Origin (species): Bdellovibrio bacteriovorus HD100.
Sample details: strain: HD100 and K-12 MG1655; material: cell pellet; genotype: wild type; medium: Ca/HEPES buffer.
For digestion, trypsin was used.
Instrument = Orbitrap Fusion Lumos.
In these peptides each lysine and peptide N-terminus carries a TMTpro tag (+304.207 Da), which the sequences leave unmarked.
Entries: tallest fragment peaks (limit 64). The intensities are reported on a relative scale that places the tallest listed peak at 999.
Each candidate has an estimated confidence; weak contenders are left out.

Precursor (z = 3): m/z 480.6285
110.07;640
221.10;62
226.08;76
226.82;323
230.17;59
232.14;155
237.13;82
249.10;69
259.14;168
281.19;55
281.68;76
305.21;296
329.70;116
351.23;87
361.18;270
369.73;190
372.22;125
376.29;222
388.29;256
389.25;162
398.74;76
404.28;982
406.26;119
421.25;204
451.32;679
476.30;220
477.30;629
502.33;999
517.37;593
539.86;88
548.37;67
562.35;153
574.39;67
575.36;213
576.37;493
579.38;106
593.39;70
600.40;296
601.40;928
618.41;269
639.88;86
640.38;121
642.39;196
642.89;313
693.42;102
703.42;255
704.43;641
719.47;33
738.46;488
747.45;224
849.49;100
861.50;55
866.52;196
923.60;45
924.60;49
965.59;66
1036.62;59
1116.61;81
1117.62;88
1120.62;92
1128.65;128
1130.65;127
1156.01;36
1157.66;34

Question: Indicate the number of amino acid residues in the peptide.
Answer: Peptide length = 7 residues.

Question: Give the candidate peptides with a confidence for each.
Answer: VLTENQK (99%)

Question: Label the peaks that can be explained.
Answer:
* 451.32 = y1+
* 579.38 = y2+
* 693.42 = y3+
* 404.28 = b1+
* 517.37 = b2+
* 618.41 = b3+
* 747.45 = b4+
* 861.50 = b5+
* 562.35 = y2-NH3+
* 281.68 = y2-NH3++
* 600.40 = b3-H2O+
* 376.29 = a1+
* 305.21 = whole tag
Likely also present: TAVQHVILTR (3+), giving y3+ 389.25, b2+ 477.30, y4+ 502.33, b3+ 576.37, y5+ 601.40, b4+ 704.43, y6+ 738.46, y7+ 866.52, y8+ 965.59